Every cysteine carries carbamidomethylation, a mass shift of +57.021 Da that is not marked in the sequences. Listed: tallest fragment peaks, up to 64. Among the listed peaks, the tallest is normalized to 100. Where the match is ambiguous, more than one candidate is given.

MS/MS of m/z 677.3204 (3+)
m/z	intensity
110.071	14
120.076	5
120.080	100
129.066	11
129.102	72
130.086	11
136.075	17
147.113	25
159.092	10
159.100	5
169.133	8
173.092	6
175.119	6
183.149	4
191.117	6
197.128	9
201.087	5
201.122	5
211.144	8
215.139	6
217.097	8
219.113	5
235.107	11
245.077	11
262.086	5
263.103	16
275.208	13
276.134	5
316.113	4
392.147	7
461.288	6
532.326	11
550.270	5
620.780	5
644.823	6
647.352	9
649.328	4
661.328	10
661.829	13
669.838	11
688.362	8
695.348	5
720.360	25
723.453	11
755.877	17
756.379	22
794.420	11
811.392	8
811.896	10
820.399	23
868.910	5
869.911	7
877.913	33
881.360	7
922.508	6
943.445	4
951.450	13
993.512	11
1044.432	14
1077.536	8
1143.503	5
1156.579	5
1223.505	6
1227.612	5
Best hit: GAFDEATCQQKFDAWKK
Reliability: 99%
Runners-up: none in contention
PTMs: only the fixed ones; Chemical formula: C90H132N24O28S; Theoretical neutral mass: 2028.9364 Da; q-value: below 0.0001; Taxon: Prevotella intermedia; Observed mass: 2028.939 Da; Residues whose order the peaks leave open: G1-A2, C8-Q10
What each peak is:
110.071	14	unknown
120.076	5	unknown
120.080	100	F immonium
129.066	11	b2+
129.102	72	y1-H2O+
130.086	11	y1-NH3+
136.075	17	unknown
147.113	25	y1+
159.092	10	W immonium
159.100	5	unknown
169.133	8	unknown
173.092	6	internal AT
175.119	6	unknown
183.149	4	unknown
191.117	6	internal AF-CO
197.128	9	unknown
201.087	5	internal EA
201.122	5	unknown
211.144	8	unknown
215.139	6	unknown
217.097	8	unknown
219.113	5	internal AF
235.107	11	internal FD-CO
245.077	11	internal DE
262.086	5	internal TC
263.103	16	internal FD
275.208	13	y2+
276.134	5	b3+
316.113	4	internal DEA
392.147	7	internal FDE
461.288	6	y3+
532.326	11	y4+
550.270	5	unknown
620.780	5	unknown
644.823	6	unknown
647.352	9	y5+
649.328	4	unknown
661.328	10	y10-NH3++
661.829	13	y10-NH3++ 13C
669.838	11	y10++
688.362	8	unknown
695.348	5	unknown
720.360	25	y11++
723.453	11	unknown
755.877	17	y12++
756.379	22	y12++ 13C
794.420	11	y6+
811.392	8	y13-H2O++
811.896	10	y13-H2O++ 13C
820.399	23	y13++
868.910	5	y14-H2O++
869.911	7	unknown
877.913	33	y14++
881.360	7	unknown
922.508	6	y7+
943.445	4	unknown
951.450	13	y15++
993.512	11	unknown
1044.432	14	unknown
1077.536	8	unknown
1143.503	5	unknown
1156.579	5	unknown
1223.505	6	unknown
1227.612	5	unknown

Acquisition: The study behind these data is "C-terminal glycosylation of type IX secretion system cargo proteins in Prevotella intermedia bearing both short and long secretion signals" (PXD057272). The sample originates from Prevotella intermedia ATCC 25611 = DSM 20706. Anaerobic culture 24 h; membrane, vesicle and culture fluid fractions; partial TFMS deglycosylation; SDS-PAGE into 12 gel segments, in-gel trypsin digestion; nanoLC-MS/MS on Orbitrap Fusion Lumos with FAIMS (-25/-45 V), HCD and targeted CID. The sample: strain: ATCC 25611; medium: brain-heart infusion and tryptic soy broth with hemin, vitamin K and cysteine; time: 24 h growth. Digestion of the proteins employed trypsin. The instrument in this experiment was Orbitrap Fusion Lumos.